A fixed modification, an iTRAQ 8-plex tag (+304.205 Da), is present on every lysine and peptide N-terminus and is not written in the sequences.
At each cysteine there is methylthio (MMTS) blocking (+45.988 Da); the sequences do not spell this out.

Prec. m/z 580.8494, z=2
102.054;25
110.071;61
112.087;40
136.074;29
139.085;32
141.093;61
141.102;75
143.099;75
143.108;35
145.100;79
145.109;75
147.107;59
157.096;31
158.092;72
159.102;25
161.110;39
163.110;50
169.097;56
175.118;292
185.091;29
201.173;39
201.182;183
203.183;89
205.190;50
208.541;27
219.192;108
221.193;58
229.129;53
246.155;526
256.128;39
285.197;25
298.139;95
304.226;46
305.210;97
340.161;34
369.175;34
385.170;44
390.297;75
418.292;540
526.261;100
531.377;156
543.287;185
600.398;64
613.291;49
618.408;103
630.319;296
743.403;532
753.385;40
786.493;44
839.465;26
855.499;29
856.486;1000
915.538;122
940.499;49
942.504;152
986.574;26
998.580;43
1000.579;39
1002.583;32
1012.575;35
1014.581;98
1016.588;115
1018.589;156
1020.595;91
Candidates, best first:
1. LISPAEAR | confident
PTMs: only the fixed ones; Error: -2.2 ppm; Bonds covered: 6 of 7; Order not fixed by the main ion series: P4-A5
Ions assigned: 102.054 is E immonium, 112.087 is R-NH3 immonium, 141.102 is internal PA-CO, 157.096 is internal SP-CO, 158.092 is y1-NH3, 169.097 is internal PA, 175.118 is y1, 185.091 is internal SP, 229.129 is y2-NH3, 246.155 is y2, 256.128 is internal SPA, 298.139 is internal PAE, 305.210 is cleaved tag, 369.175 is internal PAEA, 385.170 is internal SPAE, 390.297 is a1, 418.292 is b1, 526.261 is y5-NH3, 531.377 is b2, 543.287 is y5, 600.398 is b3-H2O, 613.291 is y6-NH3, 618.408 is b3, 630.319 is y6, 743.403 is y7, 786.493 is b5, 915.538 is b6, 986.574 is b7

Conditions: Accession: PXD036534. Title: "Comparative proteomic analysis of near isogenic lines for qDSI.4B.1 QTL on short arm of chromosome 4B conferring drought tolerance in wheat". Origin (species): Triticum aestivum. Recorded for this sample: strain: near-isogenic line pair qDSI.4B.1-8; material: flag leaf; time: 7 days after anthesis; fraction: 8. The protease here was trypsin. Source instrument: Q Exactive HF.